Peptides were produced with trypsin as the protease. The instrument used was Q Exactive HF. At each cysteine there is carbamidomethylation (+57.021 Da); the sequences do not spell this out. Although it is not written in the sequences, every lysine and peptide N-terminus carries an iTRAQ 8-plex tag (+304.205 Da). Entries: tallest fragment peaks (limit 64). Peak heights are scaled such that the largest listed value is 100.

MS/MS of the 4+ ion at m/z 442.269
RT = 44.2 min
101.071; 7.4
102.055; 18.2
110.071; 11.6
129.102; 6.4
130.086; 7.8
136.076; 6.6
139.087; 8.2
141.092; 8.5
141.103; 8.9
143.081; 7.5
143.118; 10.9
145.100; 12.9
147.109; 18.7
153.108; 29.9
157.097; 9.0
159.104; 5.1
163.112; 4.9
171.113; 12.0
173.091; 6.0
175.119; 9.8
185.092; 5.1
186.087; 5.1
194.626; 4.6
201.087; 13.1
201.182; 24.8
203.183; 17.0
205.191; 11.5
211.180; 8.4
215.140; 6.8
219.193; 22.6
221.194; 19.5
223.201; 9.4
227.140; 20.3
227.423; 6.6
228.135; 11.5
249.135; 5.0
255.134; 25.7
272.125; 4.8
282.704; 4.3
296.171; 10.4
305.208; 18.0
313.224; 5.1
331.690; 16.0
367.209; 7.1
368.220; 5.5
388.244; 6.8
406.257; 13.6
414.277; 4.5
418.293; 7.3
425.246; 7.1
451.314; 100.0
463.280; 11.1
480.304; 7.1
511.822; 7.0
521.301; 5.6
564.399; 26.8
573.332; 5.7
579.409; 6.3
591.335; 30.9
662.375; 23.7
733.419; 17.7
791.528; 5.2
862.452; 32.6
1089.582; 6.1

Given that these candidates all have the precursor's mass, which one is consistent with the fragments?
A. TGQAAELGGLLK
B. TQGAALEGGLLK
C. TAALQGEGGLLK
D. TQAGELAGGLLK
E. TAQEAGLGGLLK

A = TGQAAELGGLLK.

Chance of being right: 0.99
Assigned peaks: y1 (451.31); y2 (564.40); y2(2+) (282.70); y5 (791.53); b1 (406.26); b2 (463.28); b3 (591.34); b4 (662.38); b5 (733.42); b6 (862.45); b9 (1089.58); b3-H2O (573.33); int(LGG) (228.14); int(AAE) (272.13); Imm-Q (101.07); Imm-E (102.06)